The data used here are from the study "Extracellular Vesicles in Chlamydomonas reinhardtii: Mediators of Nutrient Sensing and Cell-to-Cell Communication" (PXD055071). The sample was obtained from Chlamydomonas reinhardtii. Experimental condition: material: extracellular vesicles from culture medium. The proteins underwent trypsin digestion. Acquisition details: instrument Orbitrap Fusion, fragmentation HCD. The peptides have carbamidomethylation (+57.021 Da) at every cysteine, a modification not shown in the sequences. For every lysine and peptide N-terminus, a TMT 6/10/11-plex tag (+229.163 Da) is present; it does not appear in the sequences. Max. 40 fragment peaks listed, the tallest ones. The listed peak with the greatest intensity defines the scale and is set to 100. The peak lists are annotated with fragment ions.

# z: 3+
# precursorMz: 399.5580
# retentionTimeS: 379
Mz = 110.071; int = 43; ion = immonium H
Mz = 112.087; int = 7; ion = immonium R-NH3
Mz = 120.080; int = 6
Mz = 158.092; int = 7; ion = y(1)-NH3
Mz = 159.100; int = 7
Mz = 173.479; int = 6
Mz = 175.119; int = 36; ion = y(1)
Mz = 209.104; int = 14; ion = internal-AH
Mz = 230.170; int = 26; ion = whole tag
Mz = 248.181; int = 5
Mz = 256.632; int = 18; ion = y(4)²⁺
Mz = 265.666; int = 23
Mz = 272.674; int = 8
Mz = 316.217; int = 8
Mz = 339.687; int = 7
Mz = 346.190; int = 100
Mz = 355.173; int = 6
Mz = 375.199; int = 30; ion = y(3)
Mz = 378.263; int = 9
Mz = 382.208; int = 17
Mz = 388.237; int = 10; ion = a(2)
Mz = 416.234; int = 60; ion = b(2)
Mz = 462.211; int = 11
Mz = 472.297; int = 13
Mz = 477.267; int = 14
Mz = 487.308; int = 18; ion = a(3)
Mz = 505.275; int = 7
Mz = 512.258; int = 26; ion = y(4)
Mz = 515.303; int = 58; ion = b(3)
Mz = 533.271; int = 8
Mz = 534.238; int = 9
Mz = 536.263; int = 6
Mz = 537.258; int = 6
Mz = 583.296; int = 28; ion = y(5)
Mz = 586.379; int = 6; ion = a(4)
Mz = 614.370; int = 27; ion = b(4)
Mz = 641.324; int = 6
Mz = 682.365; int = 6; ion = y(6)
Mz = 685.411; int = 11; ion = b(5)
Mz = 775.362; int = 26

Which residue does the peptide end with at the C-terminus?
Arginine, written R.

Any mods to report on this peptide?
Negative.

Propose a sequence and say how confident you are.
GEVVAHAER (0.99)